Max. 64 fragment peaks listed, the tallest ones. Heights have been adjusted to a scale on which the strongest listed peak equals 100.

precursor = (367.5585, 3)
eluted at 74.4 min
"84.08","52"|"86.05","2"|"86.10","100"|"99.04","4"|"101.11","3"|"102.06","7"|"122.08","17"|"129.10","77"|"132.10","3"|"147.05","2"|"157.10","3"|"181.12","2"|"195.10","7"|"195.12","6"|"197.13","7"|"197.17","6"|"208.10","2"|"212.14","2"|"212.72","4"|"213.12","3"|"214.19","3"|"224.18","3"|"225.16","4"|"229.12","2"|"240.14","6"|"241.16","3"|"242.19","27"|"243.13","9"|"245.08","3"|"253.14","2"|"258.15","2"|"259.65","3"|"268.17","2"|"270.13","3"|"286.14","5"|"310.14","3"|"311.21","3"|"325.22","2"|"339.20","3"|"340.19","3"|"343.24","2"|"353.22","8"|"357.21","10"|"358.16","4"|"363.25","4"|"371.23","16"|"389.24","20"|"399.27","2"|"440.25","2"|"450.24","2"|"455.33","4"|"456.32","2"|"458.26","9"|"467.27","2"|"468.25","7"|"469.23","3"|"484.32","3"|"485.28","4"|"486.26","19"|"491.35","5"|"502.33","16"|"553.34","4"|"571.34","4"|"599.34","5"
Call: KLDEILKEI
Chance of being right: 0.80
Alternative assignments: KLDELLEKL - 0.20
The evidence is split between these peptides.
Neutral mass: 1099.654 Da
Peak annotations, taking the likeliest candidate: 84.08 imm(K-NH3), 86.10 imm(L/I), 101.11 a1, 102.06 imm(E), 132.10 y1, 214.19 a2, 224.18 b2-H2O, 225.16 b2-NH3, 229.12 internal-LD, 240.14 internal-KE-H2O, 242.19 b2, 243.13 y2-H2O, 245.08 internal-DE, 258.15 internal-KE, 339.20 b3-H2O, 340.19 b3-NH3, 357.21 b3, 358.16 internal-LDE, 371.23 y3-H2O, 389.24 y3, 458.26 a4, 468.25 b4-H2O, 469.23 b4-NH3, 484.32 y4-H2O, 486.26 b4, 502.33 y4, 599.34 b5

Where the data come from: Organism: Homo sapiens. Proteolytic digestion was not part of the sample preparation. Instrument used: orbitrap.